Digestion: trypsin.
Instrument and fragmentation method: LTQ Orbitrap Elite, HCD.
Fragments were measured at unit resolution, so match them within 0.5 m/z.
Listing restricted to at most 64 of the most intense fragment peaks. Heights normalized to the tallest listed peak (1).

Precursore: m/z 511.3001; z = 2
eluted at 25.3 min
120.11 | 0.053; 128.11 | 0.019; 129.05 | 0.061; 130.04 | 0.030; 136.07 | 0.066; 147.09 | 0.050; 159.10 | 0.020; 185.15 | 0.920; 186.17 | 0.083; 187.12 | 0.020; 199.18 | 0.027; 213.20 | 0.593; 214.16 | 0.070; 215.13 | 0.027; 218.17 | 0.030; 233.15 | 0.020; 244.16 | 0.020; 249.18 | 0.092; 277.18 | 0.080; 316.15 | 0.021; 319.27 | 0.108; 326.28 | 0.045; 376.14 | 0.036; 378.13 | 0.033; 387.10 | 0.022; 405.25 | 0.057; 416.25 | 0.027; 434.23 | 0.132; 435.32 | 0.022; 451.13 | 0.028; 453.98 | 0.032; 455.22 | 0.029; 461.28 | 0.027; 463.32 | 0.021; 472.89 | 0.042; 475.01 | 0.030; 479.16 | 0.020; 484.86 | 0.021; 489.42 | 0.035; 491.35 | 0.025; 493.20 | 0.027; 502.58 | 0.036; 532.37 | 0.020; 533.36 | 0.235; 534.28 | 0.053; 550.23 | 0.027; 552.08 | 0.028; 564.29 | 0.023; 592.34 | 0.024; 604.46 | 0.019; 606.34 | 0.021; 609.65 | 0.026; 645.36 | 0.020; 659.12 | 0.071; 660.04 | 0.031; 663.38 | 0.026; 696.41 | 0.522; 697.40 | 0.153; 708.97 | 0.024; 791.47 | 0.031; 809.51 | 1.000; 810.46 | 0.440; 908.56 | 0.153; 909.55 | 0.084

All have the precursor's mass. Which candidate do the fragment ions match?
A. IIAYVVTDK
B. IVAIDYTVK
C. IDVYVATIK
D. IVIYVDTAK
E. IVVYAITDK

(D)
b and y ions matched: 5 for A, 6 for B, 4 for C, 13 for D and 8 for E.

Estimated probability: 99%
Peak assignments:
809.51: y7
185.15: a2
213.20: b2
696.41: y6
810.46: y7 iso1
533.36: y5
697.40: y6 iso1
908.56: y8
434.23: y4
319.27: y3
909.55: y8 iso1
136.07: immonium Y
405.25: y7++
534.28: y5 iso1
147.09: y1
326.28: b3
489.42: b4
791.47: y7-H2O
218.17: y2
416.25: y4-H2O
435.32: y4 iso1